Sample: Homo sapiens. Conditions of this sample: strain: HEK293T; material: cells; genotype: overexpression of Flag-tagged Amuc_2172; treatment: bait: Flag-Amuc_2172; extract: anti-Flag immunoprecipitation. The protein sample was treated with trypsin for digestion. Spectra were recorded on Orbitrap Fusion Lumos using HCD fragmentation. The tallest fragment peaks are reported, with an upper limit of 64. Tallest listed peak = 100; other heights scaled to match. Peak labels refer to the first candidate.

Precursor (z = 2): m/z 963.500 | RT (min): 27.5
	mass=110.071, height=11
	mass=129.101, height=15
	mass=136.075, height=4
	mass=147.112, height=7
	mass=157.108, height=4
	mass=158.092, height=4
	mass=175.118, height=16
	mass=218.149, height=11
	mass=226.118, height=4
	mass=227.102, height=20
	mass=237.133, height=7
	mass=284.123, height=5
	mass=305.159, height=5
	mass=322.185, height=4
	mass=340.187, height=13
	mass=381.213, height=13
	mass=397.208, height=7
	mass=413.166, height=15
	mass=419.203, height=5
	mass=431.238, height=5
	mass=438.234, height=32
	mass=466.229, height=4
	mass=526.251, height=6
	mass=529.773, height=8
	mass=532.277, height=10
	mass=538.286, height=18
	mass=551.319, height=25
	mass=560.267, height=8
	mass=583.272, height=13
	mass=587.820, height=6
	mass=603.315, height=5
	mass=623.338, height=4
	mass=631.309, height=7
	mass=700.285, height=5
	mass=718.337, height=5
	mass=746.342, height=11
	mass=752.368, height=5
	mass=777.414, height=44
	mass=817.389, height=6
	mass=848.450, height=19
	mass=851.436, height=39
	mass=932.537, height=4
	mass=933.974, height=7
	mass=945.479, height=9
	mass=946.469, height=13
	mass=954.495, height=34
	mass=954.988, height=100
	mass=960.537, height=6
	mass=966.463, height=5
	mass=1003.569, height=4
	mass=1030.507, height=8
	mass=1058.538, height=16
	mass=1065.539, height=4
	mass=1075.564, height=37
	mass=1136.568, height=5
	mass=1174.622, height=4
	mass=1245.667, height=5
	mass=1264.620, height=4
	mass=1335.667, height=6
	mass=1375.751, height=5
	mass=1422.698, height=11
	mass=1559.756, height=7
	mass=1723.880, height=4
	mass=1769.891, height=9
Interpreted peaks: 175.118 = y1, 322.185 = y2, 752.368 = y7, 851.436 = y8, 966.463 = y9, 1065.539 = y10, 1136.568 = y11, 1264.620 = y12, 1335.667 = y13, 1422.698 = y14, 1559.756 = y15, 1769.891 = y17, 960.537 = b9, 1075.564 = b10, 538.286 = b10++, 1174.622 = b11, 587.820 = b11++, 1245.667 = b12, 623.338 = b12++, 157.108 = y1-H2O, 158.092 = y1-NH3, 305.159 = y2-NH3, 419.203 = y3-NH3, 237.133 = b2-NH3, 1058.538 = b10-NH3, 529.773 = b10-NH3++, 932.537 = a9, 954.495 = parent-H2O++, 954.988 = parent-NH3++, 110.071 = imm H
Putative IDs:
* RPLHSAQAVDVASASNFR (confidence 99%)
Chemical formula: C82H132N28O26; Calculated mass: 1924.9868 Da; Explained intensity: 52%; Cleavages seen: 13 of 17; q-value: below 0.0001; From protein: Aminopeptidase B (RNPEP, Q9H4A4); Location: 15-32; Taxon: Homo sapiens; Precursor neutral mass: 1924.985 Da